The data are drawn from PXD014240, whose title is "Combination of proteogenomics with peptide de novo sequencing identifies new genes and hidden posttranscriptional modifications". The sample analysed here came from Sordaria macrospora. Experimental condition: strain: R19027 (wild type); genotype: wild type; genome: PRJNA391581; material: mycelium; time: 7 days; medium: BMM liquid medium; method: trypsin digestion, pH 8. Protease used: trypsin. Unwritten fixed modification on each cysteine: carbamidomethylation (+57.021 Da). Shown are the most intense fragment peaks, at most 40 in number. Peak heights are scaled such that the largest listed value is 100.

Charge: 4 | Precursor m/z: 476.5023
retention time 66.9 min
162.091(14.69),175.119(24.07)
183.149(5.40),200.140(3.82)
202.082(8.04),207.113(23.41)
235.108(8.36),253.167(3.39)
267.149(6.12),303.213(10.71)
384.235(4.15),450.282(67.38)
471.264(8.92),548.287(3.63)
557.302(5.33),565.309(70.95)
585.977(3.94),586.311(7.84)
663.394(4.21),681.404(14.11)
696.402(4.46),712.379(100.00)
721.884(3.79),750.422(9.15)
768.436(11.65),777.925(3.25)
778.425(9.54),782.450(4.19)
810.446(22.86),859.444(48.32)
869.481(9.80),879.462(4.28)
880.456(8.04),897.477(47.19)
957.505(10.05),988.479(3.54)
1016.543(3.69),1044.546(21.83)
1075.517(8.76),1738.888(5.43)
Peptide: FSNLRPLSEFFDFKR
Est. probability: 0.99
PTMs: none
Matched intensity: 68%
Bonds covered: 11 of 14
Peak labels: 175.119 y1 | 202.082 SN internal | 207.113 a2 | 235.108 b2 | 303.213 y2 | 384.235 NLR internal | 450.282 y3 | 471.264 SNLR internal | 548.287 y4-NH3 | 565.309 y4 | 585.977 y14 3+ | 586.311 y14 3+ 13C | 712.379 y5 | 777.925 y12 2+ | 859.444 y6 | 988.479 y7 | 1044.546 b9 | 1075.517 y8 | 1738.888 y14-NH3